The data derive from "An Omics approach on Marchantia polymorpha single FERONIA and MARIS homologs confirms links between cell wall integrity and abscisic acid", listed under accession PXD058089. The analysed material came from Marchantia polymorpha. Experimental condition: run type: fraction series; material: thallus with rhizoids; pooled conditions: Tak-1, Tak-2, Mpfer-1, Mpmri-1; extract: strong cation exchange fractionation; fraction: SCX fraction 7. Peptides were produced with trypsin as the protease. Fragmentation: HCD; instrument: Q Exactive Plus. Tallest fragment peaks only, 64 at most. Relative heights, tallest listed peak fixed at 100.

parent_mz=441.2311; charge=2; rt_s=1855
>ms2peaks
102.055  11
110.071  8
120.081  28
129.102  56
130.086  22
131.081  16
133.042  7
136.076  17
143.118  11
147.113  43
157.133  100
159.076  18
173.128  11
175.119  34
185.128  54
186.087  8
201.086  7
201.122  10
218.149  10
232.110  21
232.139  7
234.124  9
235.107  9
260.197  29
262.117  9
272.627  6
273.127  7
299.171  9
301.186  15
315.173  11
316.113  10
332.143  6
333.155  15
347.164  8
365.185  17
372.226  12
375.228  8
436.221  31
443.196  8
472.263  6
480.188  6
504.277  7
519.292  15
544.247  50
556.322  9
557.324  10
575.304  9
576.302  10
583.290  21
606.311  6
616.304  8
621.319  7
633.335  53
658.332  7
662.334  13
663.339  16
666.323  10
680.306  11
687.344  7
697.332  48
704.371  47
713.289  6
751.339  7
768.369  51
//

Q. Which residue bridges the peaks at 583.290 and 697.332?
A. Gap 114.042: asparagine (N), residue mass 114.043.

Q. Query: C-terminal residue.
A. Lysine, i.e. K.

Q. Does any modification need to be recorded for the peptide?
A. Yes, the peptide bears oxidation on M6.

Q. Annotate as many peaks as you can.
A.
y1: 147.113
y2: 218.149
y3: 365.185
y4: 436.221
y5: 583.290
y6: 697.332
y7: 768.369
b2: 185.128
b3: 299.171
y1-H2O: 129.102
y1-NH3: 130.086
y2-NH3: 201.122
y3-CH4SO: 301.186
y4-CH4SO: 372.226
y5-CH4SO: 519.292
y6-CH4SO: 633.335
y6-NH3: 680.306
y7-CH4SO: 704.371
y7-NH3: 751.339
a2: 157.133
int. ANF: 333.155
int. NFAM[Oxidation]: 480.188
F immonium: 120.081

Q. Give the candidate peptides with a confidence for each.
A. IANFAM[Oxidation]AK
Certainty: 99%

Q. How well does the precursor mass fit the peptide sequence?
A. That is an error of 0.0 ppm, since the calculated m/z is 441.2311.